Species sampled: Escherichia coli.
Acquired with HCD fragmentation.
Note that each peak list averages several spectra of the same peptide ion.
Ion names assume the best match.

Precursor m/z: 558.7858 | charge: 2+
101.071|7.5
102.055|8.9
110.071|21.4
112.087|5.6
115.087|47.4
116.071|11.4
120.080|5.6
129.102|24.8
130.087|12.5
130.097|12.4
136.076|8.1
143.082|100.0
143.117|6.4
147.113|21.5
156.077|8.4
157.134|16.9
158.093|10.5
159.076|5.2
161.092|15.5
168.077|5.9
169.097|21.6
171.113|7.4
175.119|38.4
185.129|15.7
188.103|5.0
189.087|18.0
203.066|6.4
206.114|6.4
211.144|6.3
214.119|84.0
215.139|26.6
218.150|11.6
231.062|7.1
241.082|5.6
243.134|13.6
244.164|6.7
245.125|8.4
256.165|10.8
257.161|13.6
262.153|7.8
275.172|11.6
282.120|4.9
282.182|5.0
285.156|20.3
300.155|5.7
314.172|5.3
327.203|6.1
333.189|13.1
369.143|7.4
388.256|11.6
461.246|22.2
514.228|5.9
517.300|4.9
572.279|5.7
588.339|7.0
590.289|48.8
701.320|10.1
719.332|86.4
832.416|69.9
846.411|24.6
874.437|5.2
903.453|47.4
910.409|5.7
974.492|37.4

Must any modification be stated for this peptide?
No, none to report.

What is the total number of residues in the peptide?
The peptide is 11 residues long.

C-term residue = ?
Residue: arginine (R).

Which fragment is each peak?
175.119: y1 +R | 262.153: y2 +S | 333.189: y3 +A | 461.246: y4 +Q | 590.289: y5 +E | 719.332: y6 +E | 832.416: y7 +L | 903.453: y8 +A | 974.492: y9 +A | 143.082: b2 +AA | 214.119: b3 +A | 285.156: b4 +A | 158.093: y1-NH3 | 245.125: y2-NH3 | 572.279: y5-H2O | 701.320: y6-H2O | 115.087: a2 | 257.161: a4 | 157.134: AL-CO internal | 159.076: AS internal | 185.129: AL internal | 215.139: LE-CO internal | 243.134: LE internal | 256.165: AAL internal | 314.172: ALE internal | 327.203: AAAL internal | 101.071: Imm-Q | 102.055: Imm-E | 112.087: Imm-R-NH3

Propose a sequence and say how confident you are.
AAAALEEQASR
Probability: 99%

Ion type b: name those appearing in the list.
b2, b3 and b4.

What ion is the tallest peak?
The ion at m/z 143.082 is b2, corresponding to the first 2 residues (AA), charge 1+.